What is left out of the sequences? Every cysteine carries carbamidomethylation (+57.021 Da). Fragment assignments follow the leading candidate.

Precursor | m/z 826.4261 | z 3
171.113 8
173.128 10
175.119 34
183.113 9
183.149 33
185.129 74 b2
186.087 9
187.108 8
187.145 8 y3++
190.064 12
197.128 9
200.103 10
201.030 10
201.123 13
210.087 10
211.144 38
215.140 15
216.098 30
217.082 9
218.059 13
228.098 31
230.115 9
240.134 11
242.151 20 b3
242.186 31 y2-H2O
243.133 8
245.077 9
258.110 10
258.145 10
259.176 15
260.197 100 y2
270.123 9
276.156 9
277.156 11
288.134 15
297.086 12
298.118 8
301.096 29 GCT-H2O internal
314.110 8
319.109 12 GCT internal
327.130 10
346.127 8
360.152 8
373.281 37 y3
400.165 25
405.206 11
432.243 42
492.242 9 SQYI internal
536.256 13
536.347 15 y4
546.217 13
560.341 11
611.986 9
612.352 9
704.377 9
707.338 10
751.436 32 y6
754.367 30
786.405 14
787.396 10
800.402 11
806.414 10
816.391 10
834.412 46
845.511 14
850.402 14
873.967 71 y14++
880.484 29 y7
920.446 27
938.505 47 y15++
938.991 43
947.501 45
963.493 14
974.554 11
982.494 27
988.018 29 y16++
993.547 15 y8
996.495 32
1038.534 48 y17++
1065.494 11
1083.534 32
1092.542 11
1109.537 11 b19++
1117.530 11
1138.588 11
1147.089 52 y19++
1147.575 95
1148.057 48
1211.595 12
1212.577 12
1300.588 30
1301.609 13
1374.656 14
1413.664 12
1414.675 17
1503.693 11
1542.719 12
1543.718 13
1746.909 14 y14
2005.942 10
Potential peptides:
  AIGCTVEPLREEEIESQYILK (99%)
Molecular formula: C108H177N27O37S; Theoretical neutral mass: 2476.2519 Da; Mass error: +1.8 ppm; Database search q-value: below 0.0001; Source protein: Poly [ADP-ribose] polymerase (DPMN_097140, A0A9D4R635); Precursor neutral mass: 2476.256 Da

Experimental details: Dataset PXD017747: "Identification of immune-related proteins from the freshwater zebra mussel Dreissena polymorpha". Species of origin: Dreissena polymorpha. Peptides were produced with trypsin as the protease. The mass spectrometer was Q Exactive HF.